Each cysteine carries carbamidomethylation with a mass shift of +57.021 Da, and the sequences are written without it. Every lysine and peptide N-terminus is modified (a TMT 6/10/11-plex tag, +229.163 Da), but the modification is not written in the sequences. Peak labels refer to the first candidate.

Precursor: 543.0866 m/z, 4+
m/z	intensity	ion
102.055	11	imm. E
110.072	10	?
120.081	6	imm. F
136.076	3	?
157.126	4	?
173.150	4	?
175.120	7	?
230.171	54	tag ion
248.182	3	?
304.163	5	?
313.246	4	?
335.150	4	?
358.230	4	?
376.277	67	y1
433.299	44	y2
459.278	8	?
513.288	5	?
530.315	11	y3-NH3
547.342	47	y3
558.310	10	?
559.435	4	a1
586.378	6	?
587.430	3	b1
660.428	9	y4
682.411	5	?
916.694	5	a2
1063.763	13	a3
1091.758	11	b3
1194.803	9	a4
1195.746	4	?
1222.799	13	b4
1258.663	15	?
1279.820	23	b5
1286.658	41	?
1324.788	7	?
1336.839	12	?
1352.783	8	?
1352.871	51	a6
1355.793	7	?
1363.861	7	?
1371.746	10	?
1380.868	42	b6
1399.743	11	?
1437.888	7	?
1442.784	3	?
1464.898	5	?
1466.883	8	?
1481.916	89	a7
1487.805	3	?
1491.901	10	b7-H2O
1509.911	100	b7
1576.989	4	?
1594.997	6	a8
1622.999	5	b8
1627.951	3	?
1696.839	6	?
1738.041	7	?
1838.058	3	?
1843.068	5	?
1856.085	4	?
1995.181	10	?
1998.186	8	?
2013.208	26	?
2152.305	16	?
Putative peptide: KKFMGTELNGK, 99%
Elemental formula: C87[13C]16H173N19[15N]4O24S
Explained intensity: 66%
Bond coverage: 9 of 10
Species: Homo sapiens
Measured neutral mass: 2168.317 Da

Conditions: Organism: Homo sapiens. Recorded for this sample: strain: iPSC line with NKX2-1 GFP and SFTPC tdTomato reporters; material: iPSC-derived alveolar epithelial type 2 cells; genotype: doxycycline-inducible KRAS G12D in AAVS1; extract: whole proteome; tmt mix: doxycycline vs vehicle. Protease: trypsin. The instrument used was Q Exactive HF-X. Fragments with a clear isotope pattern were recalculated as singly charged ions.